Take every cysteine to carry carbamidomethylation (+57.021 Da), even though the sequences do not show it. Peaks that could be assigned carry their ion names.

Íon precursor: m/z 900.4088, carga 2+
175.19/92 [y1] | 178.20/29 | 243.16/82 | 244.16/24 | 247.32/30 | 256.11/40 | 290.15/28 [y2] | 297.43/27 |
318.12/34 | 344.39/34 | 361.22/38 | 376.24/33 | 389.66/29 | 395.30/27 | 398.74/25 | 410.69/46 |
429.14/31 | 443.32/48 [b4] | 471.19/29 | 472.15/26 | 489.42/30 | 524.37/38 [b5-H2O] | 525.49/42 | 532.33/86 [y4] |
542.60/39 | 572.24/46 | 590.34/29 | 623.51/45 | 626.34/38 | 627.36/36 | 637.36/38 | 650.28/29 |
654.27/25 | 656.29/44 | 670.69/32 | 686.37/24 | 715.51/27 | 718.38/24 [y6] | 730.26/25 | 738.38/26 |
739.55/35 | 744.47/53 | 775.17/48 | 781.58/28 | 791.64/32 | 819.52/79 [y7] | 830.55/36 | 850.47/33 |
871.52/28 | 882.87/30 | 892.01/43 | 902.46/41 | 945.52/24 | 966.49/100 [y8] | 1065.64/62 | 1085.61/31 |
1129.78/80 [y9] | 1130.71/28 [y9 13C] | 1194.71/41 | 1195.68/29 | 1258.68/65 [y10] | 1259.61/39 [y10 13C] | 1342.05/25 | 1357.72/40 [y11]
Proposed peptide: VTNQVEYM(ox)TADIEDR
Posterior probability: 99%
Molecular formula: C74H118N20O30S | Calculated mass: 1798.8043 Da | Mass error: -0.7 ppm | Intensity explained: 30% | Bond coverage: 9 of 14 | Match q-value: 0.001 | Precursor neutral mass: 1798.803 Da | Residues the ladder does not order: V1-Q4, A10-D11, I12-E13

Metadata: The digestion used trypsin. Fragmentation used: HCD. MS2 resolution: low (0.5 m/z tolerance).